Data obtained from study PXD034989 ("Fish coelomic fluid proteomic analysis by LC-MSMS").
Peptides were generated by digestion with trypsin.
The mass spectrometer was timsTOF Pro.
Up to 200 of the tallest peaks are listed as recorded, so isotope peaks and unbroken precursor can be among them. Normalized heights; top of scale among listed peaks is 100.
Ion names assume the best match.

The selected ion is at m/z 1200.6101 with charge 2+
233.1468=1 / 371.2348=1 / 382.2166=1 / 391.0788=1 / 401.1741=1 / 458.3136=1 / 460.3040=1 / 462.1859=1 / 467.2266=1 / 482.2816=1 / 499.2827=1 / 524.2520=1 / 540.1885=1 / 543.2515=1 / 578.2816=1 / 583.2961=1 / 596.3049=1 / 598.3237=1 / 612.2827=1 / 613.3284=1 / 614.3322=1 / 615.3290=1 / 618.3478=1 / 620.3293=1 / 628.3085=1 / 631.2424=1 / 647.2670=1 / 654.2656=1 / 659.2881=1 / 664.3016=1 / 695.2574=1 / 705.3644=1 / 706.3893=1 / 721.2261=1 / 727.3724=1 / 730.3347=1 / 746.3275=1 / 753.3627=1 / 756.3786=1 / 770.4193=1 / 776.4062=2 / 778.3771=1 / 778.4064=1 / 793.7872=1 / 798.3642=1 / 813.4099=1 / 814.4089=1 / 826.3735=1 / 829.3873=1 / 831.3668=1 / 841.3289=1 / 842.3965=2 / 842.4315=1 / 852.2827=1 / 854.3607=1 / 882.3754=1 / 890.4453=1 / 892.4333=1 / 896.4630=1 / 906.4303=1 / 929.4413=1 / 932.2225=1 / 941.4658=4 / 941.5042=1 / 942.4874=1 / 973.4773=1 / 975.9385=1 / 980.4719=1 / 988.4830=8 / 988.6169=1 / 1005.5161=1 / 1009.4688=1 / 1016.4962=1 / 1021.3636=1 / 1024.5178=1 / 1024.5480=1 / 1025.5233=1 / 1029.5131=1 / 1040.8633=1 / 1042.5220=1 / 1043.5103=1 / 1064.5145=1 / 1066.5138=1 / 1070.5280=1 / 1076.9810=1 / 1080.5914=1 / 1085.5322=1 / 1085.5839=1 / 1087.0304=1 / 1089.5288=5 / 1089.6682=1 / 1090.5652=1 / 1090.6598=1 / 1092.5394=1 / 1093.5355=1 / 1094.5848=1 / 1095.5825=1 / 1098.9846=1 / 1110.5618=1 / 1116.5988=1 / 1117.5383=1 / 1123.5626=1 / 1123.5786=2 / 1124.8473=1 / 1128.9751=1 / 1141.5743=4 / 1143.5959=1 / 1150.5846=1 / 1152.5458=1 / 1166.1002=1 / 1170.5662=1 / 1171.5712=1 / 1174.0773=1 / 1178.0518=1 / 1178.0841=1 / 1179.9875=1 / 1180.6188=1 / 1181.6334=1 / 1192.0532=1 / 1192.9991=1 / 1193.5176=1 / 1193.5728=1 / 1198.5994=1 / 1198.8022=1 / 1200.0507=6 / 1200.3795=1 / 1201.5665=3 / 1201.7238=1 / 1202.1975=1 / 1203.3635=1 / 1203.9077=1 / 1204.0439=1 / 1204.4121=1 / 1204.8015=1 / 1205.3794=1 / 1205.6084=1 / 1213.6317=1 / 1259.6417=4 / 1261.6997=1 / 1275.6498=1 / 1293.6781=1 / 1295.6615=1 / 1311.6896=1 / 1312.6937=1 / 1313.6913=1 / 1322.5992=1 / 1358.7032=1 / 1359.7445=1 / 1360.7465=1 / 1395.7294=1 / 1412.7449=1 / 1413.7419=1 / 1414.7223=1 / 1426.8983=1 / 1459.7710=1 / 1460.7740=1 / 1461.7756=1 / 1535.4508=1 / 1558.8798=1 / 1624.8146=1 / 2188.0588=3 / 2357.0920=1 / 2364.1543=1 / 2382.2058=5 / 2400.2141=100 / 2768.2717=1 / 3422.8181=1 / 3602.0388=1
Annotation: y6 705.36; y7 776.41; y9 988.48; y10 1089.53; y12 1259.64; y13 1358.70; y21 2188.06; b5 499.28; b6 613.33; b7 727.37; b8 842.40; b9 941.47; b10 1042.52; b11 1141.57; b12 1198.60; b13 1311.69; b14 1412.74; b16 1624.81; y21-H2O²⁺ 1085.53; b6-NH3 596.30; b11-H2O 1123.58; b13-H2O 1293.68; p 2400.21; int(GTQN) 401.17; b13 isotope 1312.69; b13 2nd isotope 1313.69; b14 isotope 1413.74
Suggested sequence: VIGTQNNDVTVGITPDASC[+57.0215]IIGR (90%)
Formula: C100H170N30O36S
Explained intensity: 71%
Bond coverage: 13 of 22
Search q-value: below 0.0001
Observed mass: 2399.206 Da
Order not fixed by the main ion series: V1-I2, G3-Q5, P15-D16, S18-R23